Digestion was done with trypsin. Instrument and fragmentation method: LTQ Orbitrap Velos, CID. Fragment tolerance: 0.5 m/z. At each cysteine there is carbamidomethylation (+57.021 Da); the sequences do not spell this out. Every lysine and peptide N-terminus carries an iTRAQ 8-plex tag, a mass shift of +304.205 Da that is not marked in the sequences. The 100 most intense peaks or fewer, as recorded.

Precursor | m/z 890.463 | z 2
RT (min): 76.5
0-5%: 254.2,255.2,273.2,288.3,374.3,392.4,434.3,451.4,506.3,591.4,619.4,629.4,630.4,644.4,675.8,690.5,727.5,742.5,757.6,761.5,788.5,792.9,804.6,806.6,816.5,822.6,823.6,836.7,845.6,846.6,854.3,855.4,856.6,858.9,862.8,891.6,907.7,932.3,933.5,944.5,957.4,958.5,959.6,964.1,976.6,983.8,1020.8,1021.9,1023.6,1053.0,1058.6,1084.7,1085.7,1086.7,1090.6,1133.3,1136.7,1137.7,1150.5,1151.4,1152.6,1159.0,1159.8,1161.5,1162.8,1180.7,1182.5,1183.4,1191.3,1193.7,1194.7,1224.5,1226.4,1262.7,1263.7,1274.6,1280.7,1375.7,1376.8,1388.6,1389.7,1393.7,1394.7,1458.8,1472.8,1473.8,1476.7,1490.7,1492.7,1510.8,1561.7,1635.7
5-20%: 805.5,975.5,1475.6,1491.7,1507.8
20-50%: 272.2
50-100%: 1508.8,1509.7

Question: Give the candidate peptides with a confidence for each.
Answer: SNLADW[Dioxidation]LGSLDPR [90%]

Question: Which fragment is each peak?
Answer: 272.2 -> y2; 506.3 -> b2; 619.4 -> b3; 690.5 -> b4; 805.5 -> b5; 806.6 -> b5 13C; 958.5 -> y8-NH3; 959.6 -> y8-NH3 13C; 975.5 -> y8; 976.6 -> y8 13C; 1136.7 -> b7; 1137.7 -> b7 13C; 1161.5 -> y10; 1193.7 -> b8; 1194.7 -> b8 13C; 1375.7 -> b10-H2O; 1490.7 -> b11-H2O; 1491.7 -> b11-NH3; 1492.7 -> b11-NH3 13C; 1508.8 -> b11; 1509.7 -> b11 13C

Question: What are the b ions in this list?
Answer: b2, b3, b4, b5, b7, b8 and b11.

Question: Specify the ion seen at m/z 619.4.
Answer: m/z 619.4, ion b3, the first 3 residues (SNL), charge 1+.

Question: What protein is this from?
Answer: NAD(+) hydrolase SARM1 (Sarm1, D3ZUM2, Rattus norvegicus), residues 485 to 497.

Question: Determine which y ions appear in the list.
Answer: y2, y8 and y10.